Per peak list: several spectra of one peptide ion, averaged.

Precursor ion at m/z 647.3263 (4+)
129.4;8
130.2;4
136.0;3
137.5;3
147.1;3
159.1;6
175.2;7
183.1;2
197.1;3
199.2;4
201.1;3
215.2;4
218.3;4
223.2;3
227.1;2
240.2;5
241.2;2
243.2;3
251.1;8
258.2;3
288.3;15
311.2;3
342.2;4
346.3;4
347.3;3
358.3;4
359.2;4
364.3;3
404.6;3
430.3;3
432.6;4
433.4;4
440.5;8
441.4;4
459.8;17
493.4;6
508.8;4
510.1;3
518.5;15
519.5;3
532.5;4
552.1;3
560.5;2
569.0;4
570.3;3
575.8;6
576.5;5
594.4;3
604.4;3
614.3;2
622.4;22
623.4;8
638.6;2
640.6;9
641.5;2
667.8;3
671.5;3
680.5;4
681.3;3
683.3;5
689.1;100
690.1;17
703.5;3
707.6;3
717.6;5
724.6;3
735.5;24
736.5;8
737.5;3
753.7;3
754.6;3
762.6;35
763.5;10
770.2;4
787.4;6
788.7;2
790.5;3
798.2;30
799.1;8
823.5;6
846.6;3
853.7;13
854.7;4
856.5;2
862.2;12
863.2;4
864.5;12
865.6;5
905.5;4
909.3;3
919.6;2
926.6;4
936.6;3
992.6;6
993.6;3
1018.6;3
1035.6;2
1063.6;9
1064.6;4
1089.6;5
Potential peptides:
1. HLLEELEQAFPEDVEAYREIR 0.99
Modifications: none | Molecular formula: C115H176N30O38 | Bond coverage: 14 of 20 | Order not shown by the fragments: H1-L3, E12-D13, E15-A16, Y17-E19
Peak annotations: 175.2 y1 | 288.3 y2 | 736.5 y5 | 936.6 y7 | 1035.6 y8 | 518.5 y8++ | 640.6 y10++ | 689.1 y11++ | 762.6 y12++ | 798.2 y13++ | 862.2 y14++ | 364.3 b3 | 493.4 b4 | 622.4 b5 | 735.5 b6 | 864.5 b7 | 992.6 b8 | 1063.6 b9 | 919.6 y7-NH3 | 346.3 b3-H2O | 604.4 b5-H2O | 459.8 y11+++ or y7-H2O++ | 136.0 immonium Y | 623.4 b5 isotope | 737.5 y5 isotope | 865.6 b7 isotope | 993.6 b8 isotope | 1064.6 b9 isotope

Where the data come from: Sample: Zea mays. Fragment ions were generated by HCD. Fragment masses are of low resolution, good to about 0.5 m/z.